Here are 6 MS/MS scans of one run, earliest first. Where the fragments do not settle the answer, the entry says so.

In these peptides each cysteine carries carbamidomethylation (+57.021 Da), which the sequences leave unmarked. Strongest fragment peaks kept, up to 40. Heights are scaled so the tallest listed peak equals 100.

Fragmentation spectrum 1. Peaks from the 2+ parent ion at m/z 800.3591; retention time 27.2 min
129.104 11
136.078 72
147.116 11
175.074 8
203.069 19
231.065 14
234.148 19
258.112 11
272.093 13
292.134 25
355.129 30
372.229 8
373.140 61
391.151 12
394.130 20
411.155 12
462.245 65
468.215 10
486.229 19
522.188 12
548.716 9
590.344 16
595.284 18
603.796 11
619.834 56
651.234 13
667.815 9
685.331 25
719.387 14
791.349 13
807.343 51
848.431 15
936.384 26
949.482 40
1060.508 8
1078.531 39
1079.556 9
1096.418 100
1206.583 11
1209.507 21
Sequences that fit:
- DDYQETEEKPMSK, 0.99
Error: +16.6 ppm
Species: Carnobacterium divergens
Stretches of unproven order: P10-M11
Assignments: 147.116 y_1 | 234.148 y_2 | 462.245 y_4 | 590.344 y_5 | 719.387 y_6 | 848.431 y_7 | 949.482 y_8 | 1078.531 y_9 | 1206.583 y_10 | 603.796 y_10^2 | 685.331 y_11^2 | 231.065 b_2 | 394.130 b_3 | 522.188 b_4 | 651.234 b_5 | 129.104 y_1-H2O | 1060.508 y_9-H2O | 595.284 y_10-NH3^2 | 203.069 a_2 | 791.349 prec-H2O^2 | 258.112 int. QE | 292.134 int. YQ | 136.078 immonium Y

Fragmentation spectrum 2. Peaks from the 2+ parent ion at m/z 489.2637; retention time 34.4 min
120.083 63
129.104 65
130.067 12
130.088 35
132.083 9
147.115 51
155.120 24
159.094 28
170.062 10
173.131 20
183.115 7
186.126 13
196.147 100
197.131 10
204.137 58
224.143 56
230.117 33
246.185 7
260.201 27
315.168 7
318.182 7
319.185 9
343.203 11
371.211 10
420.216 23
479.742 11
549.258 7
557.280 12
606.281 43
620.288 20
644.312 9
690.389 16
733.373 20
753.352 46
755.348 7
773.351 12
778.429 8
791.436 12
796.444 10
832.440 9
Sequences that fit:
- WTLQNTSK, 0.90
Error: +15.4 ppm
Species: Carnobacterium divergens
Stretches of unproven order: L3-S7
Assignments: 147.115 y_1 | 690.389 y_6 | 791.436 y_7 | 130.088 y_1-NH3 | 159.094 immonium W

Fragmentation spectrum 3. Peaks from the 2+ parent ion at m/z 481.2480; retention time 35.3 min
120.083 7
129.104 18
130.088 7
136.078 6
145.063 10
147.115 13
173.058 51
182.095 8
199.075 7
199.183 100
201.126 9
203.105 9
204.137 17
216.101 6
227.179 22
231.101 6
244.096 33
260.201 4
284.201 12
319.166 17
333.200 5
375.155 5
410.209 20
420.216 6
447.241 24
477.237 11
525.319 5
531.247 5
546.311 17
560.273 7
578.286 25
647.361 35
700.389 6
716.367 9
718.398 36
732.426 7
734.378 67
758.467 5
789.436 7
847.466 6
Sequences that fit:
- DGAATVGGWK, 0.99
Error: +15.5 ppm
Species: Carnobacterium divergens
Stretches of unproven order: D1-G2
Assignments: 147.115 y_1 | 333.200 y_2 | 447.241 y_4 | 546.311 y_5 | 647.361 y_6 | 718.398 y_7 | 789.436 y_8 | 173.058 b_2 | 244.096 b_3 | 129.104 y_1-H2O | 130.088 y_1-NH3 | 700.389 y_7-H2O | 145.063 a_2 | 216.101 a_3

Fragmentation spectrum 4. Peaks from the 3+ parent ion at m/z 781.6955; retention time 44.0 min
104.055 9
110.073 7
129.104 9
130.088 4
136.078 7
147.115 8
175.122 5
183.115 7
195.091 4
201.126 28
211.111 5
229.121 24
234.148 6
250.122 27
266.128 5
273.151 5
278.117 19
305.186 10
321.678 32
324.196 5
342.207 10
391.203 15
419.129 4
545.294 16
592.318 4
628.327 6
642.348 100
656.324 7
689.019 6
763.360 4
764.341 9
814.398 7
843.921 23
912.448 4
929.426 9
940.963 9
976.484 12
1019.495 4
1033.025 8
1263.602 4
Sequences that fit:
- EVLVEMHGNNGSM(+15.99)DGDPPAAMR, 0.50
- EVLVEM(+15.99)HGNNGSMDGDPPAAMR, 0.40
The peaks do not settle the modification site.
Species: Carnobacterium maltaromaticum
Assignments, taking the likeliest candidate: 175.122 y_1 | 545.294 y_5 | 273.151 y_5^2 | 642.348 y_6 | 321.678 y_6^2 | 814.398 y_8 | 929.426 y_9 | 229.121 b_2 | 342.207 b_3 | 211.111 b_2-H2O | 324.196 b_3-H2O | 201.126 a_2 | 195.091 int. HG | 104.055 immonium M | 110.073 immonium H

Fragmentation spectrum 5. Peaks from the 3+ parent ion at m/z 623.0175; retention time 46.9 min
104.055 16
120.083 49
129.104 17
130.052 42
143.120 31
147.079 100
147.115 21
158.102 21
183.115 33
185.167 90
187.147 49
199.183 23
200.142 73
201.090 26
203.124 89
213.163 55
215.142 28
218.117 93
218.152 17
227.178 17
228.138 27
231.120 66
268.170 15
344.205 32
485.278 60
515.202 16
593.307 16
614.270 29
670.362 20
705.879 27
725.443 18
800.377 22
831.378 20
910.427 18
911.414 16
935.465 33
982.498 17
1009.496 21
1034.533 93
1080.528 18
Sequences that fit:
- MVLLAASAEQQSGHILAK, 0.90
Error: +14.6 ppm
Species: Carnobacterium divergens
Stretches of unproven order: M1-V2, A6-Q11, S12-L16
Assignments: 147.115 y_1 | 218.152 y_2 | 725.443 y_7 | 670.362 y_13^2 | 705.879 y_14^2 | 231.120 b_2 | 344.205 b_3 | 129.104 y_1-H2O | 200.142 y_2-H2O | 203.124 a_2 | 104.055 immonium M

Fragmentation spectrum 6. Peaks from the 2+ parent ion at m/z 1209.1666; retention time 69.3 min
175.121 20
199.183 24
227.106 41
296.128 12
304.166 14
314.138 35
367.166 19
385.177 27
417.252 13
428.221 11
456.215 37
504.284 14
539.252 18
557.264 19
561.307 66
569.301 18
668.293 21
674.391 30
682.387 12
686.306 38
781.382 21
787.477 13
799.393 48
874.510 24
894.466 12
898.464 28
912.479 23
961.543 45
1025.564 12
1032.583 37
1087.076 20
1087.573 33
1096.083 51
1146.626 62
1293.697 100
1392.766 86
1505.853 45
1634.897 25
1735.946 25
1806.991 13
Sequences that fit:
- LIPESAATEIVFNASSLLGSIER, 0.99
Error: +13.9 ppm
Stretches of unproven order: P3-A6
Assignments: 175.121 y_1 | 304.166 y_2 | 417.252 y_3 | 504.284 y_4 | 561.307 y_5 | 674.391 y_6 | 787.477 y_7 | 874.510 y_8 | 961.543 y_9 | 1032.583 y_10 | 1146.626 y_11 | 1293.697 y_12 | 1392.766 y_13 | 1505.853 y_14 | 1634.897 y_15 | 1735.946 y_16 | 1806.991 y_17 | 1096.083 y_21^2 | 682.387 b_7 | 912.479 b_9 | 1025.564 b_10 | 1087.076 y_21-H2O^2 | 1087.573 y_21-NH3^2 | 894.466 b_9-H2O | 199.183 a_2 | 227.106 int. PE | 296.128 int. PES-H2O | 314.138 int. PES | 385.177 int. PESA | 456.215 int. PESAA | 557.264 int. PESAAT

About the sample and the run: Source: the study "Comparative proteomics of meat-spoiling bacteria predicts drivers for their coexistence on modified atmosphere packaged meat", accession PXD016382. Recorded for this sample: material: bacterial cells; medium: meat simulation medium; time: exponential growth phase. Digestion: trypsin. MS instrument: Q Exactive HF-X | fragmentation: HCD.